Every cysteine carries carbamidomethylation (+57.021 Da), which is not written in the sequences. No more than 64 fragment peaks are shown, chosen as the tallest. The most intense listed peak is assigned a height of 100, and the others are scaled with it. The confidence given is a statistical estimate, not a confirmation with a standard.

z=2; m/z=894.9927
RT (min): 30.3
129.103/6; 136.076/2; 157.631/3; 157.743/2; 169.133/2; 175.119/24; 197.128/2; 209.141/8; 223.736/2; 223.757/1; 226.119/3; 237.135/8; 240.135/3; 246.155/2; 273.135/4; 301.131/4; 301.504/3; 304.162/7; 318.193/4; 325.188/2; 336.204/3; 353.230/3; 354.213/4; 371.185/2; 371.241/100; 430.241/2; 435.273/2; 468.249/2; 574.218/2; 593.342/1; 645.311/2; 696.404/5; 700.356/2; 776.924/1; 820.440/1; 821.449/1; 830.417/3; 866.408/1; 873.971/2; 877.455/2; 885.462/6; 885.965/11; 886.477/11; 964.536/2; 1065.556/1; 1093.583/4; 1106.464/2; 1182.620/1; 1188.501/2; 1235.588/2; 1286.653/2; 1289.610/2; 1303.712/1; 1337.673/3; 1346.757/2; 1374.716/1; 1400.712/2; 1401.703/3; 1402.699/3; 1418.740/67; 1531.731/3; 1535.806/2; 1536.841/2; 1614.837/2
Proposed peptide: HVVVSAGGTREPLDPVR
Confidence: confident
Modifications: none
Elemental formula: C77H129N25O24
Theoretical neutral mass: 1787.9642 Da
Error: +3.7 ppm
Explained intensity: 71%
Backbone bonds with an ion: 9 of 16
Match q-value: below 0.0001
Source protein: Coenzyme A biosynthesis bifunctional protein CoaBC (coaBC, A0ABY6I5B3)
Position in protein: 197-213
Protein's organism: Streptomyces peucetius
Measured neutral mass: 1787.971 Da
Order not fixed by the main ion series: H1-V2, S5-A6, G7-R10, P12-L13, P15-V16
Fragment ions:
  175.12 y1
  371.24 y3
  696.40 y6
  776.92 y15++
  237.14 b2
  336.20 b3
  435.27 b4
  593.34 b6
  964.54 b10
  1093.58 b11
  1303.71 b13
  1418.74 b14
  353.23 y3-H2O
  354.21 y3-NH3
  1337.67 y13-NH3
  1535.81 y15-NH3
  318.19 b3-H2O
  1401.70 b14-NH3
  209.14 a2
  886.48 precursor-NH3++
  169.13 int(PV-CO)
  197.13 int(PV)
  1402.70 b14-NH3 isotope

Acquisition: Sample from Streptomyces peucetius subsp. caesius. Protease for the digest: trypsin. Instrument = Q Exactive HF; fragmentation = HCD.